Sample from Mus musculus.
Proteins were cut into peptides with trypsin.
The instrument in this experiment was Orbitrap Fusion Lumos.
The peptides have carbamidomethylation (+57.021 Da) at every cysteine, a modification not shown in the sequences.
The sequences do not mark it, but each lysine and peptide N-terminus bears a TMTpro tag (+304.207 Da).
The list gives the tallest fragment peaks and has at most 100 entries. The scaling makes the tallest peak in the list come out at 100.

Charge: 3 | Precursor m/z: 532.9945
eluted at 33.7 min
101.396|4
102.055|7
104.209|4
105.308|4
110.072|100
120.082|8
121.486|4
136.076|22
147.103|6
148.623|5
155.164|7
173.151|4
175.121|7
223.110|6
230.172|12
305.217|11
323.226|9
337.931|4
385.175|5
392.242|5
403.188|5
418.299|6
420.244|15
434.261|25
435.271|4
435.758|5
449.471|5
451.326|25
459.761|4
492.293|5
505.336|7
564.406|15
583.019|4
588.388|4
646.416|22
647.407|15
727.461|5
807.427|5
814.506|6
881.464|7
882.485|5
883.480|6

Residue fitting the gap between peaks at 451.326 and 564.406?
The spacing of 113.080 matches leucine or isoleucine (L/I), whose residue mass is 113.084.

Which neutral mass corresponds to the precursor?
1595.962 Da, found by subtracting 1.00728 from the m/z and multiplying the difference by 3.

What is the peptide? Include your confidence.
{"EVLHSYLK": "secure, 99%"}

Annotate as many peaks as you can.
y1 +K at 451.326, y2 +L at 564.406, y4 +SY at 814.506, b1 +E at 434.261, b3 +VL at 646.416, b4++ +H at 392.242, b5++ +S at 435.758, a2 at 505.336, immonium E at 102.055, immonium H at 110.072, immonium Y at 136.076, whole tag at 305.217

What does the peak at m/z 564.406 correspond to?
m/z 564.406 is labelled y2, which refers to the last 2 residues (LK), charge 1+.

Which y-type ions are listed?
y1, y2 and y4.

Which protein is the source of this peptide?
Mitochondrial-processing peptidase subunit alpha (Pmpca, Q9DC61), residues 235 to 242.